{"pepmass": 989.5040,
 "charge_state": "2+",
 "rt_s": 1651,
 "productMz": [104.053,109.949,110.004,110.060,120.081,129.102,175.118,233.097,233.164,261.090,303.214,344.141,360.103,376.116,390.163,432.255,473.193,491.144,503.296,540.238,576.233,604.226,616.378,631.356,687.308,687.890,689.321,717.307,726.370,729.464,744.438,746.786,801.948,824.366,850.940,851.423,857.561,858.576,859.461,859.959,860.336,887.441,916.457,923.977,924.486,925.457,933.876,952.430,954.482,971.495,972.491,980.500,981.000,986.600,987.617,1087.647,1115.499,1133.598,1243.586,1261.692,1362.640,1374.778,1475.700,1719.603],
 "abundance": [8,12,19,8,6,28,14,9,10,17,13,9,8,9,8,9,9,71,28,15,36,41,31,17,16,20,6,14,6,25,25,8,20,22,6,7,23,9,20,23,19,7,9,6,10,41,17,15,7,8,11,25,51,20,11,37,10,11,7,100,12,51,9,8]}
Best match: MEDDIIC[Propionamide]TEKIIAERK - 0.90
Mass error: +1.2 ppm
Explained intensity: 70%
Cleavages seen: 15 of 15
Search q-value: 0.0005
Source protein: PUR-alpha/beta/gamma DNA/RNA-binding (Amuc_2038, B2UP77)
Protein positions: 1-16
Observed mass: 1976.993 Da
Residues the ladder does not order: none
Explained peaks: 104.053 imm. M; 129.102 y1-H2O+; 233.097 a2+; 261.090 b2+; 303.214 y2+; 360.103 internal-EDD; 376.116 b3+; 432.255 y3+; 491.144 b4+; 503.296 y4+; 576.233 a5+; 604.226 b5+; 616.378 y5+; 631.356 y10++; 687.890 y11++; 689.321 a6+; 717.307 b6+; 729.464 y6+; 744.438 y12++; 801.948 y13++; 850.940 y14-NH3++; 857.561 y7+; 859.461 y14++; 859.959 y14++ isotope; 916.457 b15++; 923.977 y15++; 924.486 y15++ isotope; 980.500 parent-H2O++; 981.000 parent-NH3++; 986.600 y8+; 1087.647 y9+; 1261.692 y10+; 1362.640 b11+; 1374.778 y11+; 1475.700 b12+

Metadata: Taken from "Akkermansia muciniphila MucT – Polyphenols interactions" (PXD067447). The material is from Akkermansia muciniphila ATCC BAA-835. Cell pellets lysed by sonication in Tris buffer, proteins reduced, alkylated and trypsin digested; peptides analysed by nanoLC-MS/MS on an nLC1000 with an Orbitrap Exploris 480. Conditions of this sample: strain: MucT (ATCC BAA-835); material: cells; medium: basal medium; treatment: vehicle control; time: 21 h. The protease used was trypsin. Instrument: Orbitrap Exploris 480 (fragmentation by HCD).